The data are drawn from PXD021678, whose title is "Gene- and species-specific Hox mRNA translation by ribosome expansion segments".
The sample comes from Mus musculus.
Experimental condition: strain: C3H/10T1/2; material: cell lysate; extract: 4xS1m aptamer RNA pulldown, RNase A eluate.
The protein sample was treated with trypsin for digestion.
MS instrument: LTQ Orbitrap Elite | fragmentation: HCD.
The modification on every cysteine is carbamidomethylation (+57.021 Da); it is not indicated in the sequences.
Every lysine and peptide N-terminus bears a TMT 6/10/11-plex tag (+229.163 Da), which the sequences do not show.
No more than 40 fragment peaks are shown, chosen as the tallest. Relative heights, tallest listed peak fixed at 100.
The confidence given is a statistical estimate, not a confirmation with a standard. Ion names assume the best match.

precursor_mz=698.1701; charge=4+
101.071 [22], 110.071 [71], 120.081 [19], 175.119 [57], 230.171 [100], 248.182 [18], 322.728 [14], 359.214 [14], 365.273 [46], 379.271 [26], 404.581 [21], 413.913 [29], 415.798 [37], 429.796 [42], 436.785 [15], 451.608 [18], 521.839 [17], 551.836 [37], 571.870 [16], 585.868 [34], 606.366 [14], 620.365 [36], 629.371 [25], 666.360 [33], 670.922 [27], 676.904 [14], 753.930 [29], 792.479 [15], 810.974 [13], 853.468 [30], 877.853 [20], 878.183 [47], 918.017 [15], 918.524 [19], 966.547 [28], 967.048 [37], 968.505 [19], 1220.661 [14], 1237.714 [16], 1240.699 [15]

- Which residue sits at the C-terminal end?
  The residue is arginine (R).

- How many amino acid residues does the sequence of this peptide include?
  The peptide has 22 residues.

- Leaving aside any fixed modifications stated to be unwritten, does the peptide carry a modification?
  No modification to report.

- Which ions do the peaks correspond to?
  y1 +R = 175.119, y6 = 629.371, y8 +SH = 853.468, y14++ = 753.930, y17++ +SQI = 918.017, y18++ +P = 966.547, b2++ +KG = 322.728, b3++ +L = 379.271, b4++ +T = 429.796, b6++ +PS = 521.839, b7++ +Q = 585.868, b9++ +IG = 670.922, y11-NH3 = 1220.661, Imm-Q = 101.071, Imm-H = 110.071, intact tag = 230.171, y17++ 13C = 918.524, y18++ 13C = 967.048

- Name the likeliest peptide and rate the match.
  1) KGLTPSQIGVILRDSHGVAQVR - 99%

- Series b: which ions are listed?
  b2, b3, b4, b6, b7 and b9.

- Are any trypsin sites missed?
  Yes: after K1 and R13 (2 in all).